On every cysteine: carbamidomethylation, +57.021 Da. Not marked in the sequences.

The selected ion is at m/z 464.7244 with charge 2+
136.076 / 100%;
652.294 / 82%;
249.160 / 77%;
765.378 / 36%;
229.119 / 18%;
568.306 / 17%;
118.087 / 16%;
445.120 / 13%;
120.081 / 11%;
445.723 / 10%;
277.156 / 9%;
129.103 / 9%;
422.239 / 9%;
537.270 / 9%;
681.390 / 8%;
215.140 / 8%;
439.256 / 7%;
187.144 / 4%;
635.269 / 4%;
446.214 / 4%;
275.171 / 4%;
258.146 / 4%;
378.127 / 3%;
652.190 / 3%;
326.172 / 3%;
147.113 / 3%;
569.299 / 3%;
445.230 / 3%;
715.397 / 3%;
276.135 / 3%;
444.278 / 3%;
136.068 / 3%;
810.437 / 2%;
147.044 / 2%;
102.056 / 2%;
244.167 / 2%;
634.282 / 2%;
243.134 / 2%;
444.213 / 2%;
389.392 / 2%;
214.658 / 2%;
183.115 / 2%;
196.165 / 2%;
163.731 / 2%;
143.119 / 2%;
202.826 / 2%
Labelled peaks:
147.113: y1 +K
275.171: y2 +Q
422.239: y3 +F
537.270: y4 +D
652.294: y5 +D
765.378: y6 +L
277.156: b2 +YL
129.103: y1-H2O
258.146: y2-NH3
634.282: y5-H2O
635.269: y5-NH3
249.160: a2
229.119: int. LD
276.135: int. FQ
378.127: int. DDF
120.081: imm. F
136.076: imm. Y
Peptide call: YLDDFQK, very strong, 99%
Monoisotopic mass: 927.4338 Da
Share of listed intensity explained: 74%
Organism: Homo sapiens
Order not fixed by the main ion series: none

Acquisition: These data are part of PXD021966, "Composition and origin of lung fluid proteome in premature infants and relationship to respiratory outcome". The sample comes from Homo sapiens. Global proteomics of tracheal aspirate and plasma from intubated extremely premature infants with lung injury, to find the composition and origin of lung fluid proteins and candidate biomarkers of later respiratory outcome. This deposit contains tracheal aspirate and plasma runs from different infants. The sample: material: tracheal aspirate; clinical group: intubated premature infant with lung injury. Peptides were generated by digestion with trypsin. MS2 spectra: HCD, acquired on Q Exactive.